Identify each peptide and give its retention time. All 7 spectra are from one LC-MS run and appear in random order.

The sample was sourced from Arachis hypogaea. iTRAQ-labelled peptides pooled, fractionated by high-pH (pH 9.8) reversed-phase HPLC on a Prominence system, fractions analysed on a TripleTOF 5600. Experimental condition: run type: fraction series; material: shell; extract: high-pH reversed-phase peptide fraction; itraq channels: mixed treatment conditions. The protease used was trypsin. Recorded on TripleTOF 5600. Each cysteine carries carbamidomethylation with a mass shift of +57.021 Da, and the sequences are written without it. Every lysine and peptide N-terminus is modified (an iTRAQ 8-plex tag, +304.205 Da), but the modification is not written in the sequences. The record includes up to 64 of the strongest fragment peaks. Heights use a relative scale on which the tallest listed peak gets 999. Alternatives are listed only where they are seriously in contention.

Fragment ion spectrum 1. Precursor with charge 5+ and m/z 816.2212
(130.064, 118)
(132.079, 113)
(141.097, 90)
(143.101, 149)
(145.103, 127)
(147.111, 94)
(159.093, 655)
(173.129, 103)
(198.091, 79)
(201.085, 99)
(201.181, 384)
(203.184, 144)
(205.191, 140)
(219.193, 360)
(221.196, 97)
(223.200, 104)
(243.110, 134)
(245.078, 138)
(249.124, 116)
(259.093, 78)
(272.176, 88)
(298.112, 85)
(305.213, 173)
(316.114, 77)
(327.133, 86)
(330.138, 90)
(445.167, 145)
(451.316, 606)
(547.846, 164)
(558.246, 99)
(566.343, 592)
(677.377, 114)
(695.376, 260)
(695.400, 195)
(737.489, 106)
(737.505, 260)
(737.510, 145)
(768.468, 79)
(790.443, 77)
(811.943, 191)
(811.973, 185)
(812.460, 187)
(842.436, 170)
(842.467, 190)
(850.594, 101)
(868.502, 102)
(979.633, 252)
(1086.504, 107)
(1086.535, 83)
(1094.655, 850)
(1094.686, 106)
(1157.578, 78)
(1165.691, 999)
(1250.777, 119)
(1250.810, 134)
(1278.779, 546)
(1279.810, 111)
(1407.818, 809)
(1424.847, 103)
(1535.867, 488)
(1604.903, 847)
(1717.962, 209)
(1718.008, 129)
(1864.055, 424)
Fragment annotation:
y1 +K	451.316
y2 +D	566.343
y3 +E	695.376
y4 +F	842.467
y6 +DE	1086.535
y7 +A	1157.578
b1 +K	737.510
b2 +I	850.594
b3 +E	979.633
b4 +D	1094.655
b4++	547.846
b5 +A	1165.691
b6 +I	1278.779
b7 +E	1407.818
b8 +Q	1535.867
b9++ +S	811.973
b10++ +I	868.502
b11 +Q	1864.055
y3-H2O	677.377
b7-H2O++	695.400
b9-H2O	1604.903
b10-H2O	1718.008
AE internal	201.085
NQ internal	243.110
ED internal	245.078
EDA internal	316.114
SNQ internal	330.138
DSNQ internal	445.167
W immonium	159.093
whole tag	305.213
Assignment: KIEDAIEQSIQWLDSNQLAEADEFEDK
Reliability: confident, 99%
Eluted at 57.7 min

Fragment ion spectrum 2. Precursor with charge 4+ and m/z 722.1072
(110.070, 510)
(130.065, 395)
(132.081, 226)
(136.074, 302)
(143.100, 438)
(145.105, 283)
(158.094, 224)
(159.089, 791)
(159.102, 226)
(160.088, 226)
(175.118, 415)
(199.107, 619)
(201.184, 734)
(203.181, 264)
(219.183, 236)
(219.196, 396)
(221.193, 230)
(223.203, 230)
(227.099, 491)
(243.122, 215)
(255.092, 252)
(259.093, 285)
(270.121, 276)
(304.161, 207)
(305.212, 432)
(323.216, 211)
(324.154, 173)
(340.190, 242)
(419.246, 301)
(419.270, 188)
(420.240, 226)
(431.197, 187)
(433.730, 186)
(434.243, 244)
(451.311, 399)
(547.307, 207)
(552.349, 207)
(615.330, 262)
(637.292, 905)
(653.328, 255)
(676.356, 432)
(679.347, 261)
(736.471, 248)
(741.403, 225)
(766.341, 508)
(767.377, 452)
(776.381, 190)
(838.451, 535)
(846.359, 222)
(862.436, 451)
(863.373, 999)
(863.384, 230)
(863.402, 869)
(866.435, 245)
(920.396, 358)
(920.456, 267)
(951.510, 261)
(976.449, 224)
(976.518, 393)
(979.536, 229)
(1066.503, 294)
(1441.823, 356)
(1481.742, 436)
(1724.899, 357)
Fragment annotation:
y1 +R	175.118
y2 +E	304.161
y5 +GFE	637.292
y6 +E	766.341
y7 +P	863.384
b2 +NQ	547.307
b3 +E	676.356
b7	1481.742
b7++	741.403
b9++ +LE	862.436
y1-NH3	158.094
y7-NH3	846.359
W immonium	159.089
whole tag	305.212
Assignment: NQEEDEKLEWLPEGFEER
Reliability: confident, 99%
Eluted at 32.0 min

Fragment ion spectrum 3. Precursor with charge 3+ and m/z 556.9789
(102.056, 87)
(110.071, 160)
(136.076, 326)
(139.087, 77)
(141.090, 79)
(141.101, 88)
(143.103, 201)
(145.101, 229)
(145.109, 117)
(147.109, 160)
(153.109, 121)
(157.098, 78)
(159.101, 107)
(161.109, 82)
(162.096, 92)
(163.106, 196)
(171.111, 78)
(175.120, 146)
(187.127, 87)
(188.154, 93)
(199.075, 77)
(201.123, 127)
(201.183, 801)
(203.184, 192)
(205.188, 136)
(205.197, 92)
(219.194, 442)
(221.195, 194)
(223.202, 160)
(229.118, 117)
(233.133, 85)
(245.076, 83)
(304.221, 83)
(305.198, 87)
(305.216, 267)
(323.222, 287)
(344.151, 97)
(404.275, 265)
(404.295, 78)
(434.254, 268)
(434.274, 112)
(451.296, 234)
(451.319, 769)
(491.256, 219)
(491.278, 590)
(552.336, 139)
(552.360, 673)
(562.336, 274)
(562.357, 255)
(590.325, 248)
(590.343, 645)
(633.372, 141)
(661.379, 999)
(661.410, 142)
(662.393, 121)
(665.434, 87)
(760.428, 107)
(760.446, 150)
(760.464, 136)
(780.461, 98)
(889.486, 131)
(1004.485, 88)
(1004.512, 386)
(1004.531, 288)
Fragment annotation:
y1 +K	451.319
y2 +T	552.360
y4 +DL	780.461
b1 +E	434.254
b2 +G	491.278
b3 +V	590.343
b4 +A	661.379
b5 +V	760.446
b6 +E	889.486
b7 +D	1004.512
a3	562.357
Assignment: EGVAVEDLTK
Reliability: confident, 99%
Eluted at 15.9 min

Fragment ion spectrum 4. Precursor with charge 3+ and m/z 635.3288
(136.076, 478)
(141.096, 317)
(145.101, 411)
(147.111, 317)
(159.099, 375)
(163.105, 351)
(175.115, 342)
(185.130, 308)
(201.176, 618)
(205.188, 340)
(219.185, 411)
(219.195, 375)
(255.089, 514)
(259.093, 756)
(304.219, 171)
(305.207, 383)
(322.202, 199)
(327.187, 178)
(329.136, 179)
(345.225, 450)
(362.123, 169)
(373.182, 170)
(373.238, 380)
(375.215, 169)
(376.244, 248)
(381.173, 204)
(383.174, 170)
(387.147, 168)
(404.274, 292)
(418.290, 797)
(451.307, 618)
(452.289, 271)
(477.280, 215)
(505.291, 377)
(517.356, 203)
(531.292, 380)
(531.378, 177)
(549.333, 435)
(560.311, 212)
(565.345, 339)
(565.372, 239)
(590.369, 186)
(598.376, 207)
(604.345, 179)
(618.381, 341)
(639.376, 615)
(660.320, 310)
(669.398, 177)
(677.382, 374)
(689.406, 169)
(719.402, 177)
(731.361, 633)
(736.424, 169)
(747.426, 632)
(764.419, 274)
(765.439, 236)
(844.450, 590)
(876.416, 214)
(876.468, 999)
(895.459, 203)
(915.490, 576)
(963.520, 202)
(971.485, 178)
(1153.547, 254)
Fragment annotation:
y3 +VAR	345.225
y5 +AD	531.292
y6 +E	660.320
y7 +A	731.361
y8 +L	844.450
y9 +A	915.490
b1 +A	376.244
b2 +E	505.291
b3 +L	618.381
b4 +E	747.426
b5 +E	876.468
Assignment: AELEEIALAEADVAR
Reliability: confident, 99%
Eluted at 41.8 min

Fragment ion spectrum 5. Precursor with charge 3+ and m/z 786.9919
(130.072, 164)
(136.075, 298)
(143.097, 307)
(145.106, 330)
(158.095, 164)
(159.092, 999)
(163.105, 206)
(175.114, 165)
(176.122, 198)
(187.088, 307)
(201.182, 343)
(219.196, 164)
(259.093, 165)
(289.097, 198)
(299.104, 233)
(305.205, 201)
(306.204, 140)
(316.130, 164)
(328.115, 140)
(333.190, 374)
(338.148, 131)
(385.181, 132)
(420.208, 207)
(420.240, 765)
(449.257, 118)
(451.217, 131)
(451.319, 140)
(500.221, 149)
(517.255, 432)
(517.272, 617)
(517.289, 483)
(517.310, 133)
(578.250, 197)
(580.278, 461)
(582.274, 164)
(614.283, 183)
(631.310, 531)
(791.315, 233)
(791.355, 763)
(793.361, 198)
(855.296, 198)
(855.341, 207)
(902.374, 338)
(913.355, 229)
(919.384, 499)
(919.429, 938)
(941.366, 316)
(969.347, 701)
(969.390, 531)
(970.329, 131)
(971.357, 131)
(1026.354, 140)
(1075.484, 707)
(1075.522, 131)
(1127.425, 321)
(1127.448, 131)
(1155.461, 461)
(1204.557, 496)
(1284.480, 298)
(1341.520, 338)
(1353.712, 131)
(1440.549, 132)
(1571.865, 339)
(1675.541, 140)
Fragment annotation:
y3 +TGR	333.190
y5 +PS	517.272
y6 +N	631.310
y7 +C	791.355
y10 +GVQ	1075.484
y11 +E	1204.557
b1 +D	420.240
b2 +C	580.278
b4 +CD	855.341
b6 +GG	969.390
b7 +W	1155.461
b8 +E	1284.480
b9 +G	1341.520
y1-NH3	158.095
y6-NH3	614.283
y8-NH3	902.374
QC internal	289.097
WE internal	316.130
W immonium	159.092
Assignment: DCCDGGWEGVQCNPSTGR
Reliability: confident, 99%
Eluted at 11.2 min

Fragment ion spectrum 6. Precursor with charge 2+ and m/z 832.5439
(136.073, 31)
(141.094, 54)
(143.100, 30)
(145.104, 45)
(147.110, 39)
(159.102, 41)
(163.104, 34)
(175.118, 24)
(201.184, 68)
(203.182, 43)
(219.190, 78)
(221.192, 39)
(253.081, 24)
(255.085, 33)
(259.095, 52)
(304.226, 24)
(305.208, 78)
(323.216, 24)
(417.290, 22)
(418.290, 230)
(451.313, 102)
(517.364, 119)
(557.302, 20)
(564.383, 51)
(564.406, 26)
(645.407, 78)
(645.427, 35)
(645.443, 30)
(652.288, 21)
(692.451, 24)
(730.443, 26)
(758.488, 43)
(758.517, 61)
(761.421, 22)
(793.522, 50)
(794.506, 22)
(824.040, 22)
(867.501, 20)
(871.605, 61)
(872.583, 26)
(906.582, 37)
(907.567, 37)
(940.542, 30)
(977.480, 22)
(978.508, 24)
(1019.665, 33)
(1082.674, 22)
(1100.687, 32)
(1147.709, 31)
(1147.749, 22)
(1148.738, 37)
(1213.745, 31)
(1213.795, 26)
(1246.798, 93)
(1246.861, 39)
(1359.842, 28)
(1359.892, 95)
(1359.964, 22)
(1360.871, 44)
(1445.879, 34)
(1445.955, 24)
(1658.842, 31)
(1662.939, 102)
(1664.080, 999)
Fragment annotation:
y1 +K	451.313
y2 +L	564.406
y3 +Q	692.451
y4 +T	793.522
y5 +I	906.582
y6 +I	1019.665
y7 +Q	1147.749
y8 +V	1246.798
b1 +L	418.290
b2 +V	517.364
b3 +Q	645.427
b4 +I	758.517
b5 +I	871.605
b7 +TQ	1100.687
b8 +L	1213.795
b7-H2O	1082.674
precursor-NH3++	824.040
precursor	1664.080
Assignment: LVQIITQLK
Reliability: confident, 99%
Eluted at 51.5 min

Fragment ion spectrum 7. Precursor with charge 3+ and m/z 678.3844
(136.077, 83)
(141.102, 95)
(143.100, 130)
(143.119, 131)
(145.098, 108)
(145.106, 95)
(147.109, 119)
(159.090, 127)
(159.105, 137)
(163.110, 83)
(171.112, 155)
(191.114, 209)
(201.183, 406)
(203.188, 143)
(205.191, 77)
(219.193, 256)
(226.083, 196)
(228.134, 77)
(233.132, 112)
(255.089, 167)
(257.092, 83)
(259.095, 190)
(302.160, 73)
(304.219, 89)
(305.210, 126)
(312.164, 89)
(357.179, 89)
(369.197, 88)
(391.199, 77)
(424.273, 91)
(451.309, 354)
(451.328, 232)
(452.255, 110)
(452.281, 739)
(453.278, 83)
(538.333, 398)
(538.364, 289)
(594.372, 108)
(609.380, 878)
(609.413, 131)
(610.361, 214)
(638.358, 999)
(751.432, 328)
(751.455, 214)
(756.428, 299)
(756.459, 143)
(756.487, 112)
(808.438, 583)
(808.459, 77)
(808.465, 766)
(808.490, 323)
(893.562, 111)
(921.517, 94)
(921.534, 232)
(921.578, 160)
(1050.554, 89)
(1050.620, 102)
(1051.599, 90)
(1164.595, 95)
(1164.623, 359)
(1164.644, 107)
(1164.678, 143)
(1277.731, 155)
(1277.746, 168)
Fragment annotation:
y1 +K	451.309
y3 +AS	609.380
y4 +F	756.459
b1 +F	452.281
b2 +W	638.358
b3 +I	751.455
b4 +G	808.465
b5 +I	921.534
b7 +EN	1164.644
b8 +L	1277.731
a2	610.361
IEN internal	357.179
W immonium	159.090
whole tag	305.210
Assignment: FWIGIENLFASK
Reliability: confident, 99%
Eluted at 59.1 min